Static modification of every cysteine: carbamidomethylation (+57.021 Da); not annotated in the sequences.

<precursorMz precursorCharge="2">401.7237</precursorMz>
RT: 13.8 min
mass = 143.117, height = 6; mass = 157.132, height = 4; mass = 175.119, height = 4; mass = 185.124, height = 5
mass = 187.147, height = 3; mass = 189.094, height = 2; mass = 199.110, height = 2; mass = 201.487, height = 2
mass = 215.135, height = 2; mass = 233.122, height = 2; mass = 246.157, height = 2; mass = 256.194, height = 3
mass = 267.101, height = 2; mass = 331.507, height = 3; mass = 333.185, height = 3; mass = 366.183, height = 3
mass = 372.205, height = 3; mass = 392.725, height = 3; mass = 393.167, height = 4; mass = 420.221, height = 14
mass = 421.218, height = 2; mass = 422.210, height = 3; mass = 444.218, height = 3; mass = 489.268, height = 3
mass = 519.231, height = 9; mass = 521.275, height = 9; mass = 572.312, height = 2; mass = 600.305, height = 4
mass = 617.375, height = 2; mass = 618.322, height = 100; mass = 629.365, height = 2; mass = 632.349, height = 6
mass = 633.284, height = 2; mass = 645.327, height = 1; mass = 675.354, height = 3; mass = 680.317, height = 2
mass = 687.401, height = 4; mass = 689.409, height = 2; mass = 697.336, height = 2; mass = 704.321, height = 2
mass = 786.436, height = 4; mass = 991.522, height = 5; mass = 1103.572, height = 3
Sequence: ALPTSGTR (confidence 99%)
Elemental formula: C33H59N11O12
Share of listed intensity explained: 58%
Bonds covered: 5 of 7
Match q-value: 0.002
Observed mass: 801.433 Da
Residues the ladder does not order: A1-L2, G6-T7
Annotated peaks:
  157.132 a2
  175.119 y1
  199.110 internal PT
  333.185 y3
  392.725 parent-H2O 2+
  420.221 y4
  521.275 y5
  600.305 y6-H2O
  618.322 y6

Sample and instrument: Peptides were generated by digestion with trypsin.